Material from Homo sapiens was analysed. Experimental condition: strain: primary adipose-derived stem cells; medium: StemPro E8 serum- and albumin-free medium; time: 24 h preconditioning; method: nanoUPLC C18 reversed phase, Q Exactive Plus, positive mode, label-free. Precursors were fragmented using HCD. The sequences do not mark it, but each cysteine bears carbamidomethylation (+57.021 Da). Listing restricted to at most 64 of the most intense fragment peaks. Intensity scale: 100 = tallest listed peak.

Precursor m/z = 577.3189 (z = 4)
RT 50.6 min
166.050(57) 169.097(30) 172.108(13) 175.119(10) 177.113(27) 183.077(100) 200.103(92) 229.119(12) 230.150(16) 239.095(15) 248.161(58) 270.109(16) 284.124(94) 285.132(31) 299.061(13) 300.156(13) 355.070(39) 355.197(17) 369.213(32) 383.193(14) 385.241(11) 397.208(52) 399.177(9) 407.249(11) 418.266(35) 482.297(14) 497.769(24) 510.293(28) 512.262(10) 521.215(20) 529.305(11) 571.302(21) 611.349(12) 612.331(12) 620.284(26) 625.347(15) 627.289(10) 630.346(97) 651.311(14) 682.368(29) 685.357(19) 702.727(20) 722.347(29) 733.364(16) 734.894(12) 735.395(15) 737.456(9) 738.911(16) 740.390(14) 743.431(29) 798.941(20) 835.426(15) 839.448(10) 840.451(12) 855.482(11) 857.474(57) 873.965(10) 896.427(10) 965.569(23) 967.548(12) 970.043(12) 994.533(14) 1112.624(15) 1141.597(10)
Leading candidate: AQPADLLKVLDFHNLPDGITK via the M+1 peak
Reliability: strong
Formula: C105H169N27O31
Bonds covered: 12 of 20
From protein: Collagen alpha-1(V) chain (COL5A1, P20908)
Location: 37-57
Stretches of unproven order: A1-Q2, P3-L6, L10-D11, P16-D17, G18-I19, T20-K21
Peaks accounted for: 183.08 = b2-NH3, 630.35 = y6, 284.12 = int(PAD), 200.10 = b2, 248.16 = y2, 857.47 = y8, 397.21 = int(PADL), 418.27 = y4, 285.13 = int(FH), 169.10 = int(PA), 743.43 = y7, 510.29 = int(PADLL), 497.77 = y9++, 571.30 = y10++, 798.94 = y14++, 702.73 = y19+++, 685.36 = y12++, 270.11 = int(PDG), 230.15 = y2-H2O, 735.40 = y13++ isotope, 383.19 = int(LPDG), 994.53 = y9, 172.11 = a2, 300.16 = int(ADL), 734.89 = y13++, 612.33 = y6-H2O, 229.12 = int(DL), 840.45 = y8-NH3, 855.48 = y15++, 1141.60 = y10, 512.26 = int(FHNL), 399.18 = int(FHN)